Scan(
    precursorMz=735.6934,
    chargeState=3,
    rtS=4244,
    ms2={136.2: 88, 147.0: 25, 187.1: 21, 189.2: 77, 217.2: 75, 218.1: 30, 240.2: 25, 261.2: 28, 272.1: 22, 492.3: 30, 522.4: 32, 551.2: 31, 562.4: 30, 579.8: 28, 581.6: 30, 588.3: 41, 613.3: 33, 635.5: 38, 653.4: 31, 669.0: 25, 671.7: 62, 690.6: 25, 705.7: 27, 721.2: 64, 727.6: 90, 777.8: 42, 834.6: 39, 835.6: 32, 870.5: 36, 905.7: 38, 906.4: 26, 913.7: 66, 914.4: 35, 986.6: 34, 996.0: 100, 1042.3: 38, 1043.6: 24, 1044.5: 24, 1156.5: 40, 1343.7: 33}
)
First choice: SEYSANLVSVIHTSEPTEGGK
Assignment confidence: 0.99
PTMs: none; Molecular formula: C94H149N25O36; Matched intensity: 44%; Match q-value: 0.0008; Taxon: Danio rerio; Order taken from the database: S1-E2, S4-A5, S9-I11, T13-E15, P16-E18
Assigned peaks:
mz,ion
136.2,immonium Y
147.0,y1
187.1,y2-NH3
189.2,a2
217.2,b2
261.2,y3
588.3,y6
671.7,y13++
721.2,y14++
777.8,y15++
834.6,y16++
905.7,y9
913.7,y18++
1042.3,y10

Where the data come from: The sample originates from Danio rerio. Sample details: material: extracellular vesicles. Digestion enzyme: trypsin. The instrument in this experiment was LTQ Orbitrap; ions were fragmented by HCD. Fragment masses are of low resolution, good to about 0.5 m/z.